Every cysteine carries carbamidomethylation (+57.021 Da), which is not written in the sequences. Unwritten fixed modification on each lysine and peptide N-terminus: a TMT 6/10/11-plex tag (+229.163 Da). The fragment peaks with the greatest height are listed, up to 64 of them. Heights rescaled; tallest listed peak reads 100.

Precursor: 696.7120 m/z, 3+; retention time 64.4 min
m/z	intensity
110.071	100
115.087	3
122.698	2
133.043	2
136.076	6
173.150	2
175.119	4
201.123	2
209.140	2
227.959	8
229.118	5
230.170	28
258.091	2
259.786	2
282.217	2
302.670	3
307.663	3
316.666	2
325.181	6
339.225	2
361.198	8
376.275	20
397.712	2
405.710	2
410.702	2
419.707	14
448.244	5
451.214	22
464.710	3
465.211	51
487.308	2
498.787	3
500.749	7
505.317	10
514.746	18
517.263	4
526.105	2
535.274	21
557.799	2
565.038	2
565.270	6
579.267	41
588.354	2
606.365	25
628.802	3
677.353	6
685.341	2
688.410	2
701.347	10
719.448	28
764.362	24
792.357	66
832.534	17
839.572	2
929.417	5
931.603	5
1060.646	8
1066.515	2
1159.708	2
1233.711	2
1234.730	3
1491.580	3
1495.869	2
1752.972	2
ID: MSSPCHVEVILTEK
Estimated probability: 99%
Mods: only the fixed ones
Molecular formula: C85[13C]8H156N20[15N]2O27S2
Theoretical neutral mass: 2087.1161 Da
Error: -0.9 ppm
Share of listed intensity explained: 76%
Backbone bonds with an ion: 11 of 13
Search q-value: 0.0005
From protein: Large ribosomal subunit protein uL22 (RpL17, Q9W3W8)
Residues: 140-153
Protein's organism: Drosophila melanogaster
Order not fixed by the main ion series: M1-S2, P4-C5
Peaks accounted for: 376.275 -> y1; 505.317 -> y2; 606.365 -> y3; 719.448 -> y4; 832.534 -> y5; 931.603 -> y6; 1060.646 -> y7; 1159.708 -> y8; 448.244 -> b2; 535.274 -> b3; 792.357 -> b5; 929.417 -> b6; 465.211 -> b6++; 514.746 -> b7++; 579.267 -> b8++; 628.802 -> b9++; 685.341 -> b10++; 487.308 -> y2-H2O; 588.354 -> y3-H2O; 517.263 -> b3-H2O; 764.362 -> a5; 201.123 -> internal-VE-CO; 229.118 -> internal-VE; 258.091 -> internal-PC; 110.071 -> immonium H; 133.043 -> immonium C(cam); 230.170 -> intact tag

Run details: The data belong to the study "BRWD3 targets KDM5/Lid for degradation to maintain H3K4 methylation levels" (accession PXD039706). Species of origin: Drosophila melanogaster. The sample: material: embryos; time: 18-24 h after egg laying; extract: anti-HA immunoprecipitation; mixed conditions: BRWD3-HA IP and Oregon-R control IP, 3 replicates each. Protease used: trypsin. Data were collected with HCD fragmentation on Orbitrap Fusion.